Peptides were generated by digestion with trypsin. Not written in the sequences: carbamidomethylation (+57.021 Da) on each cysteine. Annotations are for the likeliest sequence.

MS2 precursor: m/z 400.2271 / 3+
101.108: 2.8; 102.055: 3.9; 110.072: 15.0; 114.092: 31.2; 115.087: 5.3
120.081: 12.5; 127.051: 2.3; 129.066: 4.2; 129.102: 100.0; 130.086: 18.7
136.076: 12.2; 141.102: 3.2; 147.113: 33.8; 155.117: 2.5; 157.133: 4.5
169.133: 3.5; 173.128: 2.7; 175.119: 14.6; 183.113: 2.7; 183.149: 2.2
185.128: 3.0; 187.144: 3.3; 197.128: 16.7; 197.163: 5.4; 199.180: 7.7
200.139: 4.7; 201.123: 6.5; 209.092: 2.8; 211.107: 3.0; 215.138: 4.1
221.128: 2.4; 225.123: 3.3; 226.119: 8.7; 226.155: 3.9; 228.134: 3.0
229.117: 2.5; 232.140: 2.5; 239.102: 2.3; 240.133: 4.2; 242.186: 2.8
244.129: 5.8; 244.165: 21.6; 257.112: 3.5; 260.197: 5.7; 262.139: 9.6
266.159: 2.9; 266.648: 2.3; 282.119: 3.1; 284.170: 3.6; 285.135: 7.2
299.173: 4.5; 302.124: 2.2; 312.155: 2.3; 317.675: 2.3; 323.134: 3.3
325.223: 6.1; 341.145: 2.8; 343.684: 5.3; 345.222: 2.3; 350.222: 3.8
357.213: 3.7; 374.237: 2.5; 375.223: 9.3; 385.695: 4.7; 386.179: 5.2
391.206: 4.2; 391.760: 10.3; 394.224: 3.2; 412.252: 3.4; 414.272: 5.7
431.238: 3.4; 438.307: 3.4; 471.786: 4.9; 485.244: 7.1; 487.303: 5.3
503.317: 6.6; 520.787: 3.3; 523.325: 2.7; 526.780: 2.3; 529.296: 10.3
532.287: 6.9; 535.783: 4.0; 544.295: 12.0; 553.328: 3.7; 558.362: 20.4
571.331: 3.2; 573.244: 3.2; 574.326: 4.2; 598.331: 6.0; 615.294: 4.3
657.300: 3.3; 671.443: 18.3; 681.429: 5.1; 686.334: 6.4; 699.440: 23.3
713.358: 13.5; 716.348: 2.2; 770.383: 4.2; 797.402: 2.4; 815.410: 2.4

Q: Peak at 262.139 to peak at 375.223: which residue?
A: The separation is 113.084, consistent with leucine or isoleucine (L/I) at residue mass 113.084.

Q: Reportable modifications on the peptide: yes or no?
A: Yes. Modification(s): formylation on the N-terminus.

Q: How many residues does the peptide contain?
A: Residues: 10.

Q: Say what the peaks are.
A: y1 (147.11), y2 (262.14), y3 (375.22), y4 (503.32), y6 (699.44), y6^2+ (350.22), y7^2+ (414.27), y8^2+ (471.79), y9^2+ (529.30), b2 (257.11), b9^2+ (526.78), y1-18 (129.10), y1-17 (130.09), y2-18 (244.13), y3-18 (357.21), y6-18 (681.43), y9-17^2+ (520.79), b2-18 (239.10), a1 (114.09), a2 (229.12), p-18^3+ (394.22), internal-KPV (325.22), internal-PVKI (438.31), imm K (101.11)

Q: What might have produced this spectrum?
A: {"[+27.9949]-IDDKPVKIDK": "85%"}

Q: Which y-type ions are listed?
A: y1, y2, y3, y4, y6, y7, y8 and y9.

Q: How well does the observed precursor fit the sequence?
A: With a calculated m/z of 400.2274, the error comes to -0.9 ppm.

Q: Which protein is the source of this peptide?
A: Signal peptidase complex subunit 2 (Spcs2, Q9CYN2), residues 41 to 50.